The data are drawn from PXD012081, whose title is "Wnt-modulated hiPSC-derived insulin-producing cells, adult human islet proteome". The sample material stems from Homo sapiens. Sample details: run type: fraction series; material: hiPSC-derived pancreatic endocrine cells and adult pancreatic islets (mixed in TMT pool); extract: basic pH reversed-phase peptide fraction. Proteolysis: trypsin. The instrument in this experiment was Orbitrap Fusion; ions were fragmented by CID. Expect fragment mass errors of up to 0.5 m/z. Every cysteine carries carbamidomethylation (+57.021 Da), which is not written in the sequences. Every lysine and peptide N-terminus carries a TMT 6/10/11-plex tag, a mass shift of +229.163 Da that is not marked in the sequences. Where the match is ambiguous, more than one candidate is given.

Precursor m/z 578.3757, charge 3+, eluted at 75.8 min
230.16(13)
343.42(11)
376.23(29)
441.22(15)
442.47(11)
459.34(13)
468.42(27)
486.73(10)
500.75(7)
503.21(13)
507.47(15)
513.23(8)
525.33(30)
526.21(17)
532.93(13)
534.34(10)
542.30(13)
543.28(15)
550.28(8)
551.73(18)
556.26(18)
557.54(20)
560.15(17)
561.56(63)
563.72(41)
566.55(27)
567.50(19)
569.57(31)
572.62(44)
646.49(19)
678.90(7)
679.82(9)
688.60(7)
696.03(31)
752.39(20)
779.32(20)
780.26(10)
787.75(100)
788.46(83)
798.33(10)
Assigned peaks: 572.62 prec-H2O(3+) | 696.03 y8(2+) | 376.23 y1 | 468.42 y4(2+) | 646.49 y7(2+) | 556.26 b3 | 532.93 y5(2+) | 442.47 b2 | 343.42 b1 | 798.33 b5 | 679.82 b8(2+) | 500.75 b7(2+)
First choice: LVNLETTKK
Assignment confidence: 0.98
PTMs: only the fixed ones | Precursor mass error: -0.8 ppm | From protein: Protein disulfide-isomerase A2 (PDIA2, Q13087) | Organism: Homo sapiens | Observed mass: 1732.105 Da | Order not shown by the fragments: none